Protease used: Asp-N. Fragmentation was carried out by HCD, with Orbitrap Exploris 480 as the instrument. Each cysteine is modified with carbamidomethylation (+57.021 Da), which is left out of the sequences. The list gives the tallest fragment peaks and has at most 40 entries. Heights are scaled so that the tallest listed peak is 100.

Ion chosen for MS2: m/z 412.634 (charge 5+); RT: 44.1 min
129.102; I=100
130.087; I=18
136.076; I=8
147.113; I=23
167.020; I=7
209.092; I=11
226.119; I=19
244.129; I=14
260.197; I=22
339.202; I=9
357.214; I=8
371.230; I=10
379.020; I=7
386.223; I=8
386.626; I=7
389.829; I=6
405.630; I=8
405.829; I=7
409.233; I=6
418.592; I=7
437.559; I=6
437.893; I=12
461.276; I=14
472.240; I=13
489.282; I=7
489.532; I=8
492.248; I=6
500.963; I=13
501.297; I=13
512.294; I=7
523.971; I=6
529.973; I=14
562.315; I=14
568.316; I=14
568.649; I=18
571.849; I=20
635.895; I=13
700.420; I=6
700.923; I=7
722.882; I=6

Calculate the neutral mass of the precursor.
(m/z − 1.00728) × 5 = 2058.134 Da.

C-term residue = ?
It is lysine (K).

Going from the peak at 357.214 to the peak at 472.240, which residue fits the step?
The peaks are 115.026 apart, matching aspartate (D) with residue mass 115.027.

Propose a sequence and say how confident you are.
DKIDSTEKLRLQDKELK (0.99)

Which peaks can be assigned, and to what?
- 129.102: y1-18
- 130.087: y1-17
- 147.113: y1
- 226.119: b2-18
- 244.129: b2
- 260.197: y2
- 339.202: b3-18
- 357.214: b3
- 371.230: y3-18
- 409.233: prec-17^5
- 472.240: b4
- 500.963: y12^3
- 501.297: y12^3+i
- 529.973: y13^3
- 568.316: y14^3
- 568.649: y14^3+i
- 571.849: y9^2
- 635.895: y10^2
- 700.420: y11^2
- 700.923: y11^2+i

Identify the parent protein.
non-specific serine/threonine protein kinase (LOC113507599, A0A7E5WZD4), residues 592 to 608.

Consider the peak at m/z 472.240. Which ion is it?
Peak at m/z 472.240, assigned b4: the first 4 residues (DKID), charge 1+.